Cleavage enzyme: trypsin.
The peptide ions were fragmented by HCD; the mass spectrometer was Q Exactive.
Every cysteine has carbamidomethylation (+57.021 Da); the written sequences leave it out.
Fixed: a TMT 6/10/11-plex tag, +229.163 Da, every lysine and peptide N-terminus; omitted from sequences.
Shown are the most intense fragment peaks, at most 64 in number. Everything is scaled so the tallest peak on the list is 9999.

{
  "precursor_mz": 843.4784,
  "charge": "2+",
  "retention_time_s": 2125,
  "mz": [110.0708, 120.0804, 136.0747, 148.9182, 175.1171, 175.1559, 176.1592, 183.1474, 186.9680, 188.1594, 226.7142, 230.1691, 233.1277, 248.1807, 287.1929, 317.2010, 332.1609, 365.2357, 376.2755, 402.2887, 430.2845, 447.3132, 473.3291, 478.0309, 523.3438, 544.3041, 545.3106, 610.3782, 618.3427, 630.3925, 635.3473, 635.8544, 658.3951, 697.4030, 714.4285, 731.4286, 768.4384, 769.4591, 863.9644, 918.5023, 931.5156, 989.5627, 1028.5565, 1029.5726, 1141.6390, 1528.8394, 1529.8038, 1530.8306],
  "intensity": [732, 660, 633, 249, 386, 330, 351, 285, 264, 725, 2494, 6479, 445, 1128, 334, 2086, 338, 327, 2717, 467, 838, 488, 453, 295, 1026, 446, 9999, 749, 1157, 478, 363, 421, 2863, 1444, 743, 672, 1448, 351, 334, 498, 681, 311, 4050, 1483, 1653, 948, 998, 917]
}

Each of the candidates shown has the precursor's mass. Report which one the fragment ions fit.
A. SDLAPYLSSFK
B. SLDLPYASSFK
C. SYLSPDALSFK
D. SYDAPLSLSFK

Selected: B, SLDLPYASSFK.

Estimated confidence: 99%
Annotation: 120.0804: immonium F, 136.0747: immonium Y, 230.1691: tag ion, 317.2010: b1, 332.1609: int PYA, 376.2755: y1, 402.2887: a2, 430.2845: b2, 523.3438: y2, 545.3106: b3, 610.3782: y3, 630.3925: a4, 658.3951: b4, 697.4030: y4, 768.4384: y5, 918.5023: b6, 931.5156: y6, 989.5627: b7, 1028.5565: y7, 1029.5726: y7 M+1, 1141.6390: y8